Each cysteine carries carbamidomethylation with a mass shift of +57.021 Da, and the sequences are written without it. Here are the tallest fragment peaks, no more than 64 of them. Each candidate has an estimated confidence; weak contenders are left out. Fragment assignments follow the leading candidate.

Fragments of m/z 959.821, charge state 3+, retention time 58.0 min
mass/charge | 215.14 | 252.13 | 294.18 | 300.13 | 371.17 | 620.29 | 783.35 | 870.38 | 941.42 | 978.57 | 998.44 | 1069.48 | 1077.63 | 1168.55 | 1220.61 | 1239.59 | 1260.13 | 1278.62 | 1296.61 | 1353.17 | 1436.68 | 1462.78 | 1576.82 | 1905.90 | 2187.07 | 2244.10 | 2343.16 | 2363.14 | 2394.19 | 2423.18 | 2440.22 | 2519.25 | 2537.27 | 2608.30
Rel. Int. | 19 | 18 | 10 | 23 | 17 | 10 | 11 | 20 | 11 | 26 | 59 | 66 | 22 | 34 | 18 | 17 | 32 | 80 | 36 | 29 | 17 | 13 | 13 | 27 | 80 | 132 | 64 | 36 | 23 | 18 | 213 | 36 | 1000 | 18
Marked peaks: none
Proposed peptide: none found
Precursor neutral mass: 2876.441 Da

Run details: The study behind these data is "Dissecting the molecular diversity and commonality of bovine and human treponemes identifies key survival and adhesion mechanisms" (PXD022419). Sample conditions: organism: Treponema phagedenis; material: cell pellet. The enzyme used for digestion was trypsin. Data were collected on Q Exactive.